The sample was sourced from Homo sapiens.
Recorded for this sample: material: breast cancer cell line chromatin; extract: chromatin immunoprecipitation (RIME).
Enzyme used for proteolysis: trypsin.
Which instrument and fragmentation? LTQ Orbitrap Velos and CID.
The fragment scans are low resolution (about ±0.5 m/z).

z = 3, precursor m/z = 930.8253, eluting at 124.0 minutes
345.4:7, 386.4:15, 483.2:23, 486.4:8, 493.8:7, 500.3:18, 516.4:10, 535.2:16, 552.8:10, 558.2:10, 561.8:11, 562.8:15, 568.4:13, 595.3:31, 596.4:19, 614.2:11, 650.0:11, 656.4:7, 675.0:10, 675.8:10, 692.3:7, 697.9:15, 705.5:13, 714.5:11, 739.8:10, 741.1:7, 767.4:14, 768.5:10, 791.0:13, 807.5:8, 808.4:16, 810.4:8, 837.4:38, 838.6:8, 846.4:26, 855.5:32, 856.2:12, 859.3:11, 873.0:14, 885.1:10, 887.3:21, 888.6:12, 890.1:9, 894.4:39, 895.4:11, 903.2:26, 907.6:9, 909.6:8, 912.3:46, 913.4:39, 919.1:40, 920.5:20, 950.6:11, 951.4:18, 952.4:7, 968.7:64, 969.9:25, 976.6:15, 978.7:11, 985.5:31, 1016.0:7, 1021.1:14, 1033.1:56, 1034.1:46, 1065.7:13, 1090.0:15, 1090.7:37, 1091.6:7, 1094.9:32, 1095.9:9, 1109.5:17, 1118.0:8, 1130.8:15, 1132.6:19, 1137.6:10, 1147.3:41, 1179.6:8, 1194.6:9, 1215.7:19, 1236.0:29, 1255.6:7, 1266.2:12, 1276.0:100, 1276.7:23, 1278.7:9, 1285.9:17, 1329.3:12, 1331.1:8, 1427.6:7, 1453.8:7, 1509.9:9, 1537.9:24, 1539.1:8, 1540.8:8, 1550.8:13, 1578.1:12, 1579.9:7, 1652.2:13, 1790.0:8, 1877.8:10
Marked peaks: 714.5 is y_7, 985.5 is y_10 +PSS, 561.8 is y_11++ +H, 675.0 is y_13++ +IL, 739.8 is y_14++ +E, 912.3 is y_17++ +LMT, 1033.1 is y_19++ +EL, 1090.0 is y_20++ +L, 807.5 is y_22+++ +EL, 500.3 is b_4, 568.4 is y_6-H2O, 595.3 is b_5-H2O, 837.4 is b_7-H2O, 950.6 is b_8-H2O, 1194.6 is b_10-H2O, 1537.9 is b_13-H2O, 855.5 is b_7 or y_16++, 968.7 is b_8 or y_18++, 1236.0 is b_22-H2O++ or y_12, 1539.1 is b_13-H2O isotope
Top candidate: QIEELLELLMTEILHPSSQAPN(+0.98)GVK (prob. 0.85) or QIEELLELLMTEILHPSSQ(+0.98)APNGVK (prob. 0.10)
The doubt is over which residue is modified.
Formula: C123H204N30O41S
Error: +0.7 ppm
Bonds covered: 10 of 24
Source protein: Ribosomal RNA processing protein 1 homolog A (RRP1, P56182)
Species: Homo sapiens
Precursor neutral mass: 2789.454 Da
Residues the ladder does not order: Q1-E3, E7-L8, L9-T11, P16-S18, Q19-K25